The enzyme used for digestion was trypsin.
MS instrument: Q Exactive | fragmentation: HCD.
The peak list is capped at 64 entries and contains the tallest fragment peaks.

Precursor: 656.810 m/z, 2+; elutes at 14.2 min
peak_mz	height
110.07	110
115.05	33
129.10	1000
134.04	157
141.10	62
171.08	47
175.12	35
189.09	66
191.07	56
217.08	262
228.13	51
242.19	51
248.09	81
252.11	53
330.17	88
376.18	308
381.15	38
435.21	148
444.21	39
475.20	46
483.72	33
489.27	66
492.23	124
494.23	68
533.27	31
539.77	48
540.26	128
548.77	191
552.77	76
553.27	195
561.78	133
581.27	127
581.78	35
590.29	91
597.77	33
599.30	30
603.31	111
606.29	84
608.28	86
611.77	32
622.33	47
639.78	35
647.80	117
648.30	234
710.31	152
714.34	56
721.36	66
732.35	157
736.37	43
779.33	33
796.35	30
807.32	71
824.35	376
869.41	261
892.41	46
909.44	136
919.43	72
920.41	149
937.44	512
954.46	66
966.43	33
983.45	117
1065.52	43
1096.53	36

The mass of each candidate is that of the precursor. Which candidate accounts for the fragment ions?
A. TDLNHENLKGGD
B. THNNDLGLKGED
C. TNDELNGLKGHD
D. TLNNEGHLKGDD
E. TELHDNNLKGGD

A = TDLNHENLKGGD. The b and y ions that match come to 25 for A, 3 for B, 3 for C, 3 for D and 14 for E.

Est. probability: 99%
Explained peaks: 134.04 (y1) | 191.07 (y2) | 248.09 (y3) | 376.18 (y4) | 489.27 (y5) | 603.31 (y6) | 732.35 (y7) | 869.41 (y8) | 435.21 (y8++) | 983.45 (y9) | 492.23 (y9++) | 1096.53 (y10) | 548.77 (y10++) | 606.29 (y11++) | 217.08 (b2) | 330.17 (b3) | 444.21 (b4) | 581.27 (b5) | 710.31 (b6) | 824.35 (b7) | 937.44 (b8) | 1065.52 (b9) | 533.27 (b9++) | 561.78 (b10++) | 590.29 (b11++) | 714.34 (y7-H2O) | 966.43 (y9-NH3) | 483.72 (y9-NH3++) | 539.77 (y10-H2O++) | 540.26 (y10-NH3++) | 597.77 (y11-NH3++) | 807.32 (b7-NH3) | 919.43 (b8-H2O) | 920.41 (b8-NH3) | 552.77 (b10-H2O++) | 553.27 (b10-NH3++) | 581.78 (b11-NH3++) | 189.09 (a2) | 796.35 (a7) | 909.44 (a8) | 647.80 (prec-H2O++) | 648.30 (prec-NH3++) | 115.05 (int GG) | 228.13 (int LN) | 242.19 (int LK) | 252.11 (int NH) | 381.15 (int NHE) | 494.23 (int LNHE) | 110.07 (immonium H)